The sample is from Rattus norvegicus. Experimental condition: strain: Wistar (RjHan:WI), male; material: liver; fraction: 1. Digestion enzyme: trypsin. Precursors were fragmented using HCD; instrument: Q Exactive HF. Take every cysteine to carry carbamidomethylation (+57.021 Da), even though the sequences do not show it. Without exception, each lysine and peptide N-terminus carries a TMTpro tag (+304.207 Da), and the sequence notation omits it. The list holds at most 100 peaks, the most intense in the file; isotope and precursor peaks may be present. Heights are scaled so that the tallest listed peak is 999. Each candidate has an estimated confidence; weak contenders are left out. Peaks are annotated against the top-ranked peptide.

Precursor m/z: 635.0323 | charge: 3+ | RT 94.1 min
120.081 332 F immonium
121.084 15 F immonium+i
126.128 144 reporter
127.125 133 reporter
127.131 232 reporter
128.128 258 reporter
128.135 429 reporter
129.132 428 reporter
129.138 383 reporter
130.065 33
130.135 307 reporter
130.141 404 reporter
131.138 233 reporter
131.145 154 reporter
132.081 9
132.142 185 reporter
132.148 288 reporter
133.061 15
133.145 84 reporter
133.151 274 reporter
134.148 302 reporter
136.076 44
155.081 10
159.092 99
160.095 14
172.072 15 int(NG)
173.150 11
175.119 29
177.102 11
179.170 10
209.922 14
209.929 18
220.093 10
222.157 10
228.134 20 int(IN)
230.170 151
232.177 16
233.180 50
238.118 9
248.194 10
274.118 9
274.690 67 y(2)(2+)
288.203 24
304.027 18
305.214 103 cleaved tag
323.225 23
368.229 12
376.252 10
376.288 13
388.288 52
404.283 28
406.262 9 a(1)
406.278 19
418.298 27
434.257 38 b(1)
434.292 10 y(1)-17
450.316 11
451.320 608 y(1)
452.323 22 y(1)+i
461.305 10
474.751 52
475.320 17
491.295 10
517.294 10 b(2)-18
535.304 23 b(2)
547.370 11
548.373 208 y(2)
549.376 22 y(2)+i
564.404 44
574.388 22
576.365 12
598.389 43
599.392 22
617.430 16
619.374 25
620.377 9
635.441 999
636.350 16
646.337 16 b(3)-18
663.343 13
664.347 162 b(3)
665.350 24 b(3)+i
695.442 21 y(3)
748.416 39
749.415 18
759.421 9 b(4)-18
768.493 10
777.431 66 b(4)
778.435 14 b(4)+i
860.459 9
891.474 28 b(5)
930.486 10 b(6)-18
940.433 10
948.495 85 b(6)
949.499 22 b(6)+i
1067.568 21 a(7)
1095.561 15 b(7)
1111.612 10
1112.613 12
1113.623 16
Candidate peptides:
1. ETEINGFLFPK (very high)
Modified residues: only the fixed ones; Theoretical neutral mass: 1902.0748 Da; Matched intensity: 73%; Observed mass: 1902.075 Da